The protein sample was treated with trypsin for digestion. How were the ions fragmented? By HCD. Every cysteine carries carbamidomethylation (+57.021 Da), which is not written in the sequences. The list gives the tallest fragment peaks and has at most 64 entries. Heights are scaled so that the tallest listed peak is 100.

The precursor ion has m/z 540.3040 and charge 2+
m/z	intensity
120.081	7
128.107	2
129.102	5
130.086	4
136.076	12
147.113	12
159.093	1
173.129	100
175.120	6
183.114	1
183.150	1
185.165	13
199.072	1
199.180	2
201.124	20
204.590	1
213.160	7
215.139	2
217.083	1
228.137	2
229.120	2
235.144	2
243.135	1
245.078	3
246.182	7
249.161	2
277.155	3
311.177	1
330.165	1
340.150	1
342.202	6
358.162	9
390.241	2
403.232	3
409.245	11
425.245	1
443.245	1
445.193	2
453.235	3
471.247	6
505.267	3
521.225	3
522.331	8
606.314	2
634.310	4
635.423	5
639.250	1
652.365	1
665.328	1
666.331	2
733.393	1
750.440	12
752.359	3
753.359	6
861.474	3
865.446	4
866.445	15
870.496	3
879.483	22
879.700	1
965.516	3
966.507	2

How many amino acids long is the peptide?
The peptide is 9 residues long.

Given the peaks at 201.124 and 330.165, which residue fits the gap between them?
The separation is 129.041, consistent with glutamate (E) at residue mass 129.043.

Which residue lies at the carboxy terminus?
Residue: lysine (K).

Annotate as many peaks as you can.
y1 +K: 147.113
y2 +V: 246.182
y3 +Y: 409.245
y4 +L: 522.331
y6 +DI: 750.440
y7 +E: 879.483
b2 +SL: 201.124
b3 +E: 330.165
b4 +D: 445.193
y1-H2O: 129.102
y1-NH3: 130.086
y7-H2O: 861.474
b2-H2O: 183.114
a2: 173.129
LE-CO internal: 215.139
ED-CO internal: 217.083
DI internal: 229.120
LE internal: 243.135
ED internal: 245.078
LY-CO internal: 249.161
LY internal: 277.155
LED-H2O internal: 340.150
DIL internal: 342.202
LED internal: 358.162
ILY internal: 390.241
LEDI internal: 471.247
DILY internal: 505.267
imm. Y: 136.076

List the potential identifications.
SLEDILYVK (0.99)

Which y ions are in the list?
y1, y2, y3, y4, y6 and y7.

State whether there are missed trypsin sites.
The peptide contains none.

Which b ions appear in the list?
b2, b3 and b4.